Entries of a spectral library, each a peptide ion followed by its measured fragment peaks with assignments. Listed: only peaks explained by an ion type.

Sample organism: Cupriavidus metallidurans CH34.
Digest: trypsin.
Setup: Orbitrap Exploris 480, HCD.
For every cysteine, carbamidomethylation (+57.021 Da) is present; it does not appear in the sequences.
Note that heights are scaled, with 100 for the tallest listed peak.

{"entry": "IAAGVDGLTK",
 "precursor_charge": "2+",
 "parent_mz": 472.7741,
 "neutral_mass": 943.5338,
 "m_z": [129.102, 147.113, 157.133, 185.128, 197.129, 215.139, 248.159, 418.264, 533.299, 689.386, 760.417, 831.459],
 "relInt": [23, 19, 100, 77, 19, 22, 32, 30, 18, 32, 79, 51],
 "ion": ["y1-H2O", "y1", "a2", "b2", "internal-LT-H2O", "internal-LT", "y2", "y4", "y5", "y7", "y8", "y9"]}
P(correct): 99%

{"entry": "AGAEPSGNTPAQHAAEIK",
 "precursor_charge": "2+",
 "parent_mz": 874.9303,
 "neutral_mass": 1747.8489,
 "m_z": [185.091, 200.103, 201.086, 227.104, 258.109, 260.196, 272.123, 301.149, 311.137, 329.146, 356.157, 457.205, 460.273, 531.314, 668.371, 701.860, 702.362, 710.863, 775.385, 793.370, 796.430, 867.463, 964.520, 1065.558, 1179.626, 1236.631, 1323.656, 1403.701, 1420.717],
 "relInt": [10, 59, 21, 7, 18, 25, 7, 16, 8, 22, 22, 9, 13, 16, 28, 11, 15, 63, 8, 7, 9, 11, 100, 23, 11, 16, 16, 11, 63],
 "ion": ["internal-PS", "b3", "internal-AE", "internal-EP", "internal-GAE", "y2", "internal-AAE", "a4", "b4-H2O", "b4", "internal-PSGN", "internal-PSGNT", "y4", "y5", "y6", "y14-H2O 2+", "y14-H2O 2+ iso1", "y14 2+", "y15 2+", "b17-NH3 2+", "y7", "y8", "y9", "y10", "y11", "y12", "y13", "y14-NH3", "y14"]}
P(correct): 99%

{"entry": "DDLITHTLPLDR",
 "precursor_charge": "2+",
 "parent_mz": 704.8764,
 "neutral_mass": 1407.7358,
 "m_z": [175.119, 203.066, 215.140, 221.103, 229.119, 231.061, 239.114, 316.149, 340.162, 344.145, 417.235, 426.241, 467.759, 476.763, 483.257, 500.283, 533.305, 558.275, 613.366, 695.333, 714.415, 851.470, 952.520, 1065.612],
 "relInt": [58, 10, 7, 5, 7, 27, 25, 14, 11, 73, 16, 21, 20, 15, 18, 54, 9, 7, 32, 8, 80, 68, 100, 15],
 "ion": ["y1", "a2", "internal-IT", "internal-TH-H2O", "internal-DL", "b2", "internal-TH", "a3", "internal-THT", "b3", "y7-H2O 2+", "y7 2+", "y8-H2O 2+", "y8 2+", "y4-NH3", "y4", "y9 2+", "b5", "y5", "b6", "y6", "y7", "y8", "y9"]}
P(correct): 99%